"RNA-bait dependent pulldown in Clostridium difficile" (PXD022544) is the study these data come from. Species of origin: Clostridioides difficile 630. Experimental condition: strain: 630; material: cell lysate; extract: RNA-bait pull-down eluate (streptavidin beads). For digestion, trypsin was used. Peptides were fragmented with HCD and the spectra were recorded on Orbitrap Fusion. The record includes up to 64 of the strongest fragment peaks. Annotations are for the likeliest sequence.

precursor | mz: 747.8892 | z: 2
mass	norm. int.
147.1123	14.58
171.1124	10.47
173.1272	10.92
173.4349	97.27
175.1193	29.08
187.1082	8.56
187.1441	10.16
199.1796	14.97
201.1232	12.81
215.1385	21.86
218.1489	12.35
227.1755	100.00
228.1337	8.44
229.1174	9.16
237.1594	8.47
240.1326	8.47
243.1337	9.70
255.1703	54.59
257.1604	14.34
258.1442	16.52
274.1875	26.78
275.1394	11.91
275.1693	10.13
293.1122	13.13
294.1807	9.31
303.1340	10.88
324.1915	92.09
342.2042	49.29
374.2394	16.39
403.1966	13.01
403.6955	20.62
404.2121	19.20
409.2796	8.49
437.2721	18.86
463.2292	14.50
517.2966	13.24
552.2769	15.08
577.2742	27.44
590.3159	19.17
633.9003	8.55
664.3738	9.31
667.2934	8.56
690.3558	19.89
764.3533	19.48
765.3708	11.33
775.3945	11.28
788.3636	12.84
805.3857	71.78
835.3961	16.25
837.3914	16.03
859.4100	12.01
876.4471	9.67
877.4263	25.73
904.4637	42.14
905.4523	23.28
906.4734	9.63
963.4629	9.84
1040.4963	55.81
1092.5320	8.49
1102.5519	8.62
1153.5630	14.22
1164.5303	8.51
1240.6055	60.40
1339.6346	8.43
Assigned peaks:
147.1123	y1
173.1272	int(SI-28)
187.1082	int(VS)
201.1232	int(SI)
227.1755	a2
228.1337	int(VQ)
229.1174	int(EV)
237.1594	b2-18
255.1703	b2
257.1604	y2-18
258.1442	y2-17
275.1693	y2
293.1122	int(YE)
324.1915	b3-18
342.2042	b3
374.2394	y3
437.2721	b4-18
590.3159	y5
859.4100	y8-18
877.4263	y8
905.4523	b8
1040.4963	y9
1153.5630	y10
1240.6055	y11
What it could be:
- (+42.01)-IVSIYEGTSEVQK - probable
Error: +1.7 ppm
Intensity explained: 48%
Bond coverage: 8 of 12
Species: Clostridioides difficile
Observed mass: 1493.764 Da